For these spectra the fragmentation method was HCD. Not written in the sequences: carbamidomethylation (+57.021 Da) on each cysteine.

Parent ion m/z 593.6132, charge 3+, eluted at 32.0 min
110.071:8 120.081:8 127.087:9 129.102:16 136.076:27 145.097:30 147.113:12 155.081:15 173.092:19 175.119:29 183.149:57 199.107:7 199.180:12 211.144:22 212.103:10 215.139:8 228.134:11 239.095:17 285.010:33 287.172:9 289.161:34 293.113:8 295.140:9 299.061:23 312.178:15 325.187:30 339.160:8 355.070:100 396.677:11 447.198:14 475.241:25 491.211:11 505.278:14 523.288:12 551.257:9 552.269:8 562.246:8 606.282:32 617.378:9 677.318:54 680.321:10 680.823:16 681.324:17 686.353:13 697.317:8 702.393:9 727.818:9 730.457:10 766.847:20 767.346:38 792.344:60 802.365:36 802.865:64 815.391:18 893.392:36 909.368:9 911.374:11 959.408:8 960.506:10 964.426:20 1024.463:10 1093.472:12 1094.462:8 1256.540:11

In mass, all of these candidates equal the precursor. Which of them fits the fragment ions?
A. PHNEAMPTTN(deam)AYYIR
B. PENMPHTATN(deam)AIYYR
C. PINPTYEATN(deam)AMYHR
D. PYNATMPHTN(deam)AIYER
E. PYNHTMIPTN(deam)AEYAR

Result: C, PINPTYEATN(deam)AMYHR.

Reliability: 99%
Annotation:
y1 175.12
y2 312.18
y3 475.24
y4 606.28
y5 677.32
y5 2+ 339.16
y6 792.34
y6 2+ 396.68
y7 893.39
y7 2+ 447.20
y8 964.43
y9 1093.47
y10 1256.54
y12 2+ 727.82
b2 211.14
b3 325.19
b5 523.29
b6 686.35
b7 815.39
b5-H2O 505.28
a2 183.15
int AT-CO 145.10
int AT-H2O 155.08
int AT 173.09
int PT 199.11
int NP 212.10
int IN 228.13
int YE 293.11
int PTYE 491.21
imm(H) 110.07
imm(Y) 136.08